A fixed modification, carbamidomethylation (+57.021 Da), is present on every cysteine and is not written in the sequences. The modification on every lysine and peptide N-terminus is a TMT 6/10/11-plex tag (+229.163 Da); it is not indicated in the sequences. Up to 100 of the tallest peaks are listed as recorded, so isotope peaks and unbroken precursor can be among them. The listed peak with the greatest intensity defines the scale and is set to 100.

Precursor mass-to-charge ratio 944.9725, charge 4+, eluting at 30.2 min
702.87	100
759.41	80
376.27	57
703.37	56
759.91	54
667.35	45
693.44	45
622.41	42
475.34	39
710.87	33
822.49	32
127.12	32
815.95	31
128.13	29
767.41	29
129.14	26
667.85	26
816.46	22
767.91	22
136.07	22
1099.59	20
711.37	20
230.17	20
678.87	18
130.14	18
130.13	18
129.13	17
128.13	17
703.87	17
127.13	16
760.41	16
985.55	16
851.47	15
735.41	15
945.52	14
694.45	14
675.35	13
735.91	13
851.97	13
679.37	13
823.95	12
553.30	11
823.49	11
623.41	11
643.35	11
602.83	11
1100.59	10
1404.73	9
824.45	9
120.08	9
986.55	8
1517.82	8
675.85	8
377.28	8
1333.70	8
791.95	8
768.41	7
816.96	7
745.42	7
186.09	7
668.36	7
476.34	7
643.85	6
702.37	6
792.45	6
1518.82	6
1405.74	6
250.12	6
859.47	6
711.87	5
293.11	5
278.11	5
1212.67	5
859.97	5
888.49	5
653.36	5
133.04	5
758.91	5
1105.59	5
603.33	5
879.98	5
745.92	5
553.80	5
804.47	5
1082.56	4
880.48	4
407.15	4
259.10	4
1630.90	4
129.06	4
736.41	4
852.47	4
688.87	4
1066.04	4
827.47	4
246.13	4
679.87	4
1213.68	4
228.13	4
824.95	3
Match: M[Oxidation]KEEEVEALLAGQEDSNGCINYEAFVK
Confidence: firm
Other candidates: none
Mods: oxidation on M1; Calculated monoisotopic mass: 3775.8893 Da; Precursor error: -7.5 ppm; Explained intensity: 51%; Order not shown by the fragments: M1-E7, G12-C19
Fragment matches:
* 376.27 = y1
* 475.34 = y2
* 622.41 = y3
* 693.44 = y4
* 822.49 = y5
* 985.55 = y6
* 1099.59 = y7
* 1212.67 = y8
* 675.35 = b7++
* 710.87 = b8++
* 767.41 = b9++
* 823.95 = b10++
* 859.47 = b11++
* 804.47 = y5-H2O
* 1082.56 = y7-NH3
* 129.06 = AG internal
* 186.09 = GQ internal
* 228.13 = IN internal
* 250.12 = NY-CO internal
* 259.10 = SNG internal
* 278.11 = NY internal
* 293.11 = YE internal
* 407.15 = NYE internal
* 120.08 = F immonium
* 133.04 = C(cam) immonium
* 136.07 = Y immonium
* 230.17 = intact tag
* 127.12 = reporter ion
* 127.13 = reporter ion
* 128.13 = reporter ion
* 128.13 = reporter ion
* 129.13 = reporter ion
* 129.14 = reporter ion
* 130.13 = reporter ion
* 130.14 = reporter ion
* 377.28 = y1 isotope
* 476.34 = y2 isotope
* 623.41 = y3 isotope
* 675.85 = b7++ isotope
* 694.45 = y4 isotope
* 711.37 = b8++ isotope
* 711.87 = b8++ 2nd isotope
* 767.91 = b9++ isotope
* 768.41 = b9++ 2nd isotope
* 823.49 = y5 isotope
* 824.45 = b10++ isotope
* 824.95 = b10++ 2nd isotope
* 859.97 = b11++ isotope
* 986.55 = y6 isotope
* 1100.59 = y7 isotope
* 1213.68 = y8 isotope

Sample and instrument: Cleavage enzyme: trypsin. Fragmented using HCD.